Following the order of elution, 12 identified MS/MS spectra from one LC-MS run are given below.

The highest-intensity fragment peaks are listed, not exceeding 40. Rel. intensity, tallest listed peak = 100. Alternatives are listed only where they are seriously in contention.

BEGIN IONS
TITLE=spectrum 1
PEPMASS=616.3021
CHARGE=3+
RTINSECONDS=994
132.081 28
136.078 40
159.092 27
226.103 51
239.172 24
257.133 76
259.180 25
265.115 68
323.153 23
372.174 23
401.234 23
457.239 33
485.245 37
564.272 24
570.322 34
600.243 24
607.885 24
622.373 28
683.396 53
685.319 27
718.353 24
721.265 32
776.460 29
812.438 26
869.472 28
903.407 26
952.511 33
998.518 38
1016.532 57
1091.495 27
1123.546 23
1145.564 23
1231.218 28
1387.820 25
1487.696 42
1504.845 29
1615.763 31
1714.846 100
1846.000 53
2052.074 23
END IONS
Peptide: VENKVLEGM[+15.9949]VEENQVN (prob. 0.90)
Modified residues: oxidation on M9; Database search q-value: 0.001; Species: Homo sapiens
Assigned peaks: b5 = 570.322, b6 = 683.396, b7 = 812.438, b8 = 869.472, b9-CH4SO = 952.511, b13 = 1487.696, b14 = 1615.763, b15 = 1714.846

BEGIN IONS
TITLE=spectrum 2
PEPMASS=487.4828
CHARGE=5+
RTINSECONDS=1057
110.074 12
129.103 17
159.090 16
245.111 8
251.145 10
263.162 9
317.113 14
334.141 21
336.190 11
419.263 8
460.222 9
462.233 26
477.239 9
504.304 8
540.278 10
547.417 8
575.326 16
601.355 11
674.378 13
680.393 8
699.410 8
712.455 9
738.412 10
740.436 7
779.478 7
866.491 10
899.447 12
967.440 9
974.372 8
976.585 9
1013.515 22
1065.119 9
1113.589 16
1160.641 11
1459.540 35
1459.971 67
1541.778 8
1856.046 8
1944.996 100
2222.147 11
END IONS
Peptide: LPPRHLHVVHTGKTSVVIKWE (prob. 0.90)
Modified residues: none; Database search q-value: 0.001; Species: Homo sapiens
Assigned peaks: H immonium = 110.074, W immonium = 159.090, y2 = 334.141, y3 = 462.233, int PRHL = 504.304, y4 = 575.326, b5 = 601.355, y5 = 674.378, int PPRHLH = 738.412, y20++ = 1160.641

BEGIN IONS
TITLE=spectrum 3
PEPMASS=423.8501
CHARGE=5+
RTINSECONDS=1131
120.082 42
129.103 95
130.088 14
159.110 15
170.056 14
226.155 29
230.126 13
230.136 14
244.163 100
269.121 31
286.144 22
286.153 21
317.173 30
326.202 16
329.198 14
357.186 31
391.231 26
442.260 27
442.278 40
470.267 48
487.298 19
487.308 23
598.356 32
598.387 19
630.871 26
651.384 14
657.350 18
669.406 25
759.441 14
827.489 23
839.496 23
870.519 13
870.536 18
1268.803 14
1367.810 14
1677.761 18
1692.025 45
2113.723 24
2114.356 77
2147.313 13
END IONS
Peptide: ERALKAWSVARLSQKFPK (prob. 0.90)
Modified residues: none; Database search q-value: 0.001; Species: Bos taurus
Assigned peaks: F immonium = 120.082, y1-H2O = 129.103, y1-NH3 = 130.088, y2-H2O = 226.155, y2 = 244.163, b2-NH3 = 269.121, b2 = 286.153, b6-H2O++ = 326.202, a3 = 329.198, b3 = 357.186, y3 = 391.231, a4 = 442.278, b4 = 470.267, b5 = 598.356, y11++ = 630.871, b6-H2O = 651.384, b6 = 669.406, y13++ = 759.441

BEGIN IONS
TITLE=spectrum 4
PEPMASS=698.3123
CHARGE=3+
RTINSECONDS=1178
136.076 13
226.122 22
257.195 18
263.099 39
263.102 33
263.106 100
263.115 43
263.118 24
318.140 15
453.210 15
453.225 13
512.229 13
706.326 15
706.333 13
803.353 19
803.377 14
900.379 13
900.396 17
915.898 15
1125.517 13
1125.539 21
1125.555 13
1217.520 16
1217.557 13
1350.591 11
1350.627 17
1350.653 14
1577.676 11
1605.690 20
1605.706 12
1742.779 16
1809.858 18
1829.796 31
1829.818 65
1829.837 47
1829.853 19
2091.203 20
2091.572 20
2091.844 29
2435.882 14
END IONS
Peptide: YPGYPQPGYGHPAGYPQPM[+15.9949] (prob. 0.90)
Modified residues: oxidation on M19; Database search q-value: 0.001; Species: Homo sapiens
Assigned peaks: Y immonium = 136.076, y2 = 263.106, b3 = 318.140, b6 = 706.326, b15++ = 803.353, b7 = 803.377, b17++ = 915.898, b11 = 1217.520, b15 = 1605.706

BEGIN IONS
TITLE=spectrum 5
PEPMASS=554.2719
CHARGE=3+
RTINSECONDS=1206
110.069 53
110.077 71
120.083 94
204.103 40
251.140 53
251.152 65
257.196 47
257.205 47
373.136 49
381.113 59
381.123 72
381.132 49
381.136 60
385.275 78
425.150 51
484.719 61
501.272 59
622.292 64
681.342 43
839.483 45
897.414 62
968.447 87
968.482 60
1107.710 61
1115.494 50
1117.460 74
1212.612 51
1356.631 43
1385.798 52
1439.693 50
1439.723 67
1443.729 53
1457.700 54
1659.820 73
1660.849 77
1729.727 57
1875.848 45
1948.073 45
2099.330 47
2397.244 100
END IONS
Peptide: LHSMYHGAAFQLTQG (prob. 0.99)
Modified residues: none; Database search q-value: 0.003; Species: Homo sapiens
Assigned peaks: H immonium = 110.069, F immonium = 120.083, b2 = 251.152, b9++ = 484.719, b11++ = 622.292, b8 = 897.414, b9 = 968.447, b10 = 1115.494, b12 = 1356.631, b13-H2O = 1439.693, b13 = 1457.700

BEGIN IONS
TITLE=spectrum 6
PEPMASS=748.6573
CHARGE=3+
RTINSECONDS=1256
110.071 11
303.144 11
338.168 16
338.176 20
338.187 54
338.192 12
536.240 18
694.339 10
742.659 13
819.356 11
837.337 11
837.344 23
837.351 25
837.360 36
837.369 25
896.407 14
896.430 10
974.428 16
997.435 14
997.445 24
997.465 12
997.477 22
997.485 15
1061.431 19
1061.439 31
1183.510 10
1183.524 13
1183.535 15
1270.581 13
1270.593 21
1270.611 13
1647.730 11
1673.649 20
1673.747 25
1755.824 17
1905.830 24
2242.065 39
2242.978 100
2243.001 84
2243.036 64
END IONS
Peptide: YRTDWDHSWTEQSVDYR (prob. 0.90)
Modified residues: none; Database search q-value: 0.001; Species: Homo sapiens
Assigned peaks: H immonium = 110.071, b2-NH3 = 303.144, y2 = 338.187, b4 = 536.240, parent-H2O+++ = 742.659, b6-H2O = 819.356, b6 = 837.351, y7 = 896.407, b7 = 974.428, y8 = 997.465, b8 = 1061.439, y9 = 1183.535, y10 = 1270.581

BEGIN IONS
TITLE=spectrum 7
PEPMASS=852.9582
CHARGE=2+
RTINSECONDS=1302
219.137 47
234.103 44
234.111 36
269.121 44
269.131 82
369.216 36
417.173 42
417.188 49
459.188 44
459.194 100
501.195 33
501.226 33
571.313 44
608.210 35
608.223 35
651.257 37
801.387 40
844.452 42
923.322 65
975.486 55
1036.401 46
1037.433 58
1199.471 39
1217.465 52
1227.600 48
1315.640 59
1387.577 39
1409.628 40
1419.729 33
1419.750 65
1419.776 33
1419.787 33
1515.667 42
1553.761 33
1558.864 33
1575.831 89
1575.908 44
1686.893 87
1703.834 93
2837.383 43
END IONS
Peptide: ERPTYTNLNRLISQ (prob. 0.90)
Modified residues: none; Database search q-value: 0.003
Assigned peaks: y2 = 234.111, b2-NH3 = 269.121, parent-NH3++ = 844.452, b8 = 975.486, b10-H2O = 1227.600, y12 = 1419.750, b13 = 1558.864, y13 = 1575.831

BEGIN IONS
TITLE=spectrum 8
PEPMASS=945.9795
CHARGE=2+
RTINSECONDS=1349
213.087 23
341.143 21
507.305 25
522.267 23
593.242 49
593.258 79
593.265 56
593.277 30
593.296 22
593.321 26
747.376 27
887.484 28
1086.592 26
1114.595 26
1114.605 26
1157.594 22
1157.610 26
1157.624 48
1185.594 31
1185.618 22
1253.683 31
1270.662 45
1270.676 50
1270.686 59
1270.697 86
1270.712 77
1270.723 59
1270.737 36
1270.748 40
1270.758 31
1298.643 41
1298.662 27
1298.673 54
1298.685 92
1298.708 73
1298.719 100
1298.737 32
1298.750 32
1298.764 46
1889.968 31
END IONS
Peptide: RPGPGAGPGPAAGAALPDQSF (prob. 0.90)
Modified residues: none; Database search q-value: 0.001; Species: Homo sapiens
Assigned peaks: b13++ = 522.267, y5 = 593.258, b7 = 593.321, b9 = 747.376, b14 = 1114.595, a15 = 1157.624, b15 = 1185.618, a16 = 1270.712, y14 = 1298.643, b16 = 1298.685

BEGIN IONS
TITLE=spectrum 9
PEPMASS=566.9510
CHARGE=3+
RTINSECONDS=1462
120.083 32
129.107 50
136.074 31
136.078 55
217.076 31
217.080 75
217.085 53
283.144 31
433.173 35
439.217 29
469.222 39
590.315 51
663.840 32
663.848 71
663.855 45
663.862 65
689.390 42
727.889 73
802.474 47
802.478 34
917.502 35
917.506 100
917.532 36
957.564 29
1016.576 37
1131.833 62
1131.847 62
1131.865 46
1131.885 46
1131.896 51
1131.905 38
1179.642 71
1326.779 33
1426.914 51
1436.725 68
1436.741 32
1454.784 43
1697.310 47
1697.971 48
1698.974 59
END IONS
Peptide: DEQFYVDLGRKETV (prob. 0.99)
Modified residues: none; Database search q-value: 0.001; Species: Homo sapiens
Assigned peaks: F immonium = 120.083, Y immonium = 136.074, a2 = 217.080, y10++ = 590.315, y11++ = 663.855, y6 = 689.390, y12++ = 727.889, y7 = 802.478, y8 = 917.506, y9 = 1016.576, y10 = 1179.642, y12-H2O = 1436.741, y12 = 1454.784

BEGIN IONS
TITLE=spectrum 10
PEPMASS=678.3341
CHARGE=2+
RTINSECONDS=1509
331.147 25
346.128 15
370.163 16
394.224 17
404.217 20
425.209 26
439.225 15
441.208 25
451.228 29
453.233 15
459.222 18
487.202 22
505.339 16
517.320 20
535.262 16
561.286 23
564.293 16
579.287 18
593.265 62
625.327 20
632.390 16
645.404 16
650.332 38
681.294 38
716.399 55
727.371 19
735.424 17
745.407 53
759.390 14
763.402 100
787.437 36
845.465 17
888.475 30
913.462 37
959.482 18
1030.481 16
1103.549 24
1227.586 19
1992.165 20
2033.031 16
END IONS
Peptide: GPGPAAGAALPDQSF (prob. 0.90)
Modified residues: none; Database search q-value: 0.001; Species: Homo sapiens
Assigned peaks: b6 = 451.228, b8-H2O = 561.286, b8 = 579.287, y5 = 593.265, b9 = 650.332, b10-H2O = 745.407, b10 = 763.402, y11-NH3 = 1030.481, b13 = 1103.549

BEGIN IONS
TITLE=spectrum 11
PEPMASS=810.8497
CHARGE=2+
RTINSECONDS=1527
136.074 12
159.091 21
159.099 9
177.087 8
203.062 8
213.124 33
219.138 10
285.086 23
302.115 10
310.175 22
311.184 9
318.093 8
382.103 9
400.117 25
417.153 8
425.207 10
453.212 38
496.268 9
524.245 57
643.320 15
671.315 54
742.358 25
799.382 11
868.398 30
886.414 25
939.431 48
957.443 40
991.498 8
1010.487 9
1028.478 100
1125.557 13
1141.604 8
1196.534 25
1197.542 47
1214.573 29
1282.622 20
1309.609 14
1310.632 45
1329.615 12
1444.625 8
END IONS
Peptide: SDLHAFAGSAAWDDSA (prob. 0.99)
Modified residues: none; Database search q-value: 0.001; Species: Homo sapiens
Assigned peaks: W immonium = 159.091, y2 = 177.087, int WD = 302.115, int DDS = 318.093, b4 = 453.212, b5 = 524.245, a6 = 643.320, b6 = 671.315, b7 = 742.358, b8 = 799.382, b9-H2O = 868.398, b9 = 886.414, b10-H2O = 939.431, b10 = 957.443, b11-H2O = 1010.487, b11 = 1028.478, b12-H2O = 1196.534, b12 = 1214.573, b13 = 1329.615, b14 = 1444.625

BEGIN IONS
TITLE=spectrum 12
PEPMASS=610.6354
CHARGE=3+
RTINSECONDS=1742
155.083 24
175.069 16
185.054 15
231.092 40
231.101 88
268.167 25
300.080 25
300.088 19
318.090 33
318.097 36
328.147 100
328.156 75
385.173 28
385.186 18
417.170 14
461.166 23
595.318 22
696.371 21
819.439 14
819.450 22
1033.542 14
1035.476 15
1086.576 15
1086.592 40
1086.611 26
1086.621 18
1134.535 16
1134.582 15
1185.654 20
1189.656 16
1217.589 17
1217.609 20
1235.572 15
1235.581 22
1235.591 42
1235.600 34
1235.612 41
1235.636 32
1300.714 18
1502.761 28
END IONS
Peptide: DSDVEVYRAVTPLGPPD (prob. 0.90)
Modified residues: none; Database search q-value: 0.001; Species: Homo sapiens
Assigned peaks: a2 = 175.069, b2-H2O = 185.054, y2 = 231.101, int PLG = 268.167, b3-H2O = 300.080, b3 = 318.090, y3 = 328.147, y4 = 385.173, y6 = 595.318, b9 = 1035.476, b10 = 1134.535, b11-H2O = 1217.589, b11 = 1235.591, b14 = 1502.761

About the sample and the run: organism=Homo sapiens. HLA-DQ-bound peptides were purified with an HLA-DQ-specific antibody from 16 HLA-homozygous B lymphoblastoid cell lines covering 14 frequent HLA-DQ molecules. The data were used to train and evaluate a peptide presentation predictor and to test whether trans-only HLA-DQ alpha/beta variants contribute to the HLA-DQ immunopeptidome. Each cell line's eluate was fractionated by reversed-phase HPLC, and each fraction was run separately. The sample: run type: fraction series; strain: IHW09043; material: HLA-homozygous B lymphoblastoid cells; medium: RPMI with 15% fetal bovine serum and sodium pyruvate; extract: HLA-DQ-bound peptides (SPVL3 antibody affinity eluate); fraction: RP-HPLC fraction 21. Sample preparation did not include digestion with a protease. Acquired on TripleTOF 5600.